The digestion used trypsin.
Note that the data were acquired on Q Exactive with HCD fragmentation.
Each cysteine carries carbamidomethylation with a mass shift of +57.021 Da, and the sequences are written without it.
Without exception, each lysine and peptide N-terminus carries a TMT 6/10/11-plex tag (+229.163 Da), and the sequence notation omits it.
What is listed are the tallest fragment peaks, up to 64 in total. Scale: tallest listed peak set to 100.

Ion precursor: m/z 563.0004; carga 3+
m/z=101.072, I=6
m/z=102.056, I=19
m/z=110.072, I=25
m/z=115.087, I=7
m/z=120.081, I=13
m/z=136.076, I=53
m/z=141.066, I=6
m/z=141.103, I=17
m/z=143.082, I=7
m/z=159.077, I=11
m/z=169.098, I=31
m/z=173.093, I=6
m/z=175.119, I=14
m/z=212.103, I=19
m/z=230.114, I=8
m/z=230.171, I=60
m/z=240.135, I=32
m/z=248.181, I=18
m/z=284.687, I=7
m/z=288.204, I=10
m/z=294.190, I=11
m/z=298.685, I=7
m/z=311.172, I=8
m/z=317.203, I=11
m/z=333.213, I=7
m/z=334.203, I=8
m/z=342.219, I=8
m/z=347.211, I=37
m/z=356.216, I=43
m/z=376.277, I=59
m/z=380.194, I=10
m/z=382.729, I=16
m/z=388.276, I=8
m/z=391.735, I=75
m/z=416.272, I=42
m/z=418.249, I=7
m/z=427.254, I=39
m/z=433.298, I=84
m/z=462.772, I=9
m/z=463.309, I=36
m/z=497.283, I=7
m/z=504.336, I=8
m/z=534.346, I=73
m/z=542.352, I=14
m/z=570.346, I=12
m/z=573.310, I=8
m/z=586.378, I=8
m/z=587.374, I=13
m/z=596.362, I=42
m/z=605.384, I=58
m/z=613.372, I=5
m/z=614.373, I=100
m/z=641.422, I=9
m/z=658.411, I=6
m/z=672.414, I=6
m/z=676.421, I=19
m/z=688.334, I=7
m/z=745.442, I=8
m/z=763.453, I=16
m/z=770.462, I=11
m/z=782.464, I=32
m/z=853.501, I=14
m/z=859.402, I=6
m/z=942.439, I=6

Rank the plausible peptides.
#1 SVPTPAAASAATGK, probability 0.99

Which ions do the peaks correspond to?
614.373 b4; 433.298 y2; 534.346 y3; 230.171 cleaved tag; 376.277 y1; 605.384 y4; 596.362 b4-H2O; 416.272 b2; 240.135 internal PAA; 782.464 b6; 169.098 internal PA; 676.421 y5; 212.103 internal AAS-H2O; 141.103 internal PA-CO; 763.453 y6; 853.501 b7; 587.374 y4-H2O; 159.077 internal AS; 294.190 y4-H2O²⁺; 317.203 b1; 230.114 internal AAS; 388.276 a2; 586.378 a4; 311.172 internal PAAA; 745.442 y6-H2O; 143.082 internal AA; 115.087 internal AA-CO; 173.093 internal AT; 658.411 y5-H2O; 141.066 internal AS-H2O